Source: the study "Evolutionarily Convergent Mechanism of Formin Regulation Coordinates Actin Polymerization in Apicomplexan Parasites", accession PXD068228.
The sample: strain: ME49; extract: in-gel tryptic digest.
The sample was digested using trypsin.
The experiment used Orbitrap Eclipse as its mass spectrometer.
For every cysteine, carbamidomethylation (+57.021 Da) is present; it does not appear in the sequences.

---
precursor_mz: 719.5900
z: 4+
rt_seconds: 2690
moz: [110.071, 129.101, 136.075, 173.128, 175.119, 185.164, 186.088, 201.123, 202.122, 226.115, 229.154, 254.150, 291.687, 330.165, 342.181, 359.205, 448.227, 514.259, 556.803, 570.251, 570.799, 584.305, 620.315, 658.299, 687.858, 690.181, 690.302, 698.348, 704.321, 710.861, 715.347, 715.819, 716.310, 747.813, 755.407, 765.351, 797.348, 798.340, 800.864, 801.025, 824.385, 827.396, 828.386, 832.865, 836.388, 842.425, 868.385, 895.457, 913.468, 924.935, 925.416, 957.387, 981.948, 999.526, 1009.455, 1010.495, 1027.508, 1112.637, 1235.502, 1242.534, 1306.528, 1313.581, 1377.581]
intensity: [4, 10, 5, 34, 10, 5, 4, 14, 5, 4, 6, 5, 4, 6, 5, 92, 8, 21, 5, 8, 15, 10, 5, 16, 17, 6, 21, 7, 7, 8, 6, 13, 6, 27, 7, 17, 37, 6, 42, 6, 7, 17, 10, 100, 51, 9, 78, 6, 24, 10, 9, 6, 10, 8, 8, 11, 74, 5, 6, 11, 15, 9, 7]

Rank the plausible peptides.
  SLEKPEASANLAAVDERGEGM[+15.9949]ETDPSR | 99%

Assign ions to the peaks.
a2 at 173.128, y1 at 175.119, internal AN at 186.088, b2 at 201.123, b3 at 330.165, y3-NH3 at 342.181, y3 at 359.205, b9-H2O^2+ at 448.227, b10^2+ at 514.259, internal PEASAN at 570.251, b11^2+ at 570.799, y12-CH4SO^2+ at 658.299, y12^2+ at 690.302, y6 at 704.321, precursor-NH3^4+ at 715.347, y13^2+ at 747.813, b7 at 755.407, y14-CH4SO^2+ at 765.351, y14^2+ at 797.348, y15-CH4SO^2+ at 800.864, y15^2+ at 832.865, y16-CH4SO^2+ at 836.388, b8 at 842.425, y16^2+ at 868.385, b9-H2O at 895.457, b9 at 913.468, y17^2+ at 924.935, y18^2+ at 981.948, b10-NH3 at 1010.495, b10 at 1027.508

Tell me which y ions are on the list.
y1, y3, y6, y12, y13, y14, y15, y16, y17 and y18.